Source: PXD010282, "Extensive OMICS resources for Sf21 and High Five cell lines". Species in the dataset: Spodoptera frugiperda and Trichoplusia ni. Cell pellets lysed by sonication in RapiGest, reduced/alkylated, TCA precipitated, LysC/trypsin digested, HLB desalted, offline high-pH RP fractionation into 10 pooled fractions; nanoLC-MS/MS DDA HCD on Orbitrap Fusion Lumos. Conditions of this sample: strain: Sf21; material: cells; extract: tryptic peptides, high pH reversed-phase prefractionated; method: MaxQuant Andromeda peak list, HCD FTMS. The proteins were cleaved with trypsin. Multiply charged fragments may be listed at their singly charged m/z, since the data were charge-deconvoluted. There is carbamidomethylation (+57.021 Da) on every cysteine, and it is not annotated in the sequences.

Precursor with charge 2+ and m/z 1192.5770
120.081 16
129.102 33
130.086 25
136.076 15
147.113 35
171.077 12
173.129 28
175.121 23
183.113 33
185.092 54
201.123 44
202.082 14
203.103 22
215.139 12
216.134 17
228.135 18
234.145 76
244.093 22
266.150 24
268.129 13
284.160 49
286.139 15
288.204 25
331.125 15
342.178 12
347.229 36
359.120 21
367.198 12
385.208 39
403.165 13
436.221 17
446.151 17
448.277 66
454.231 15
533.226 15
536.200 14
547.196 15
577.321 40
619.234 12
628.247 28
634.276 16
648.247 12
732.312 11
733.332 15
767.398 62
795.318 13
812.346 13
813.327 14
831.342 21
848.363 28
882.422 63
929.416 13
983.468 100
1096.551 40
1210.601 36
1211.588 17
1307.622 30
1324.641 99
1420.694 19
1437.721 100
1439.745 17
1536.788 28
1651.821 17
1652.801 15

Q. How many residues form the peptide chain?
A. Its length is 21 residues.

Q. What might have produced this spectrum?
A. {"VTTTSNEDVLNNLTDW[+3.9949]ETLSK": "90%"}

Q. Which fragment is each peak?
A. [(147.113, "y1"), (234.145, "y2"), (347.229, "y3"), (448.277, "y4"), (577.321, "y5"), (767.398, "y6"), (882.422, "y7"), (983.468, "y8"), (1096.551, "y9"), (1210.601, "y10"), (1324.641, "y11"), (1437.721, "y12"), (1536.788, "y13"), (1651.821, "y14"), (201.123, "b2"), (733.332, "b7"), (848.363, "b8"), (129.102, "y1-H2O"), (130.086, "y1-NH3"), (216.134, "y2-H2O"), (1307.622, "y11-NH3"), (1420.694, "y12-NH3"), (183.113, "b2-H2O"), (284.160, "b3-H2O"), (385.208, "b4-H2O"), (831.342, "b8-NH3"), (929.416, "b9-H2O"), (173.129, "a2"), (185.092, "TT-H2O internal"), (202.082, "SN internal"), (203.103, "TT internal"), (215.139, "LT internal"), (228.135, "LN internal"), (244.093, "NE internal"), (331.125, "SNE internal"), (342.178, "LNN internal"), (359.120, "NED internal"), (446.151, "SNED internal"), (536.200, "TDW[+3.9949]E internal")]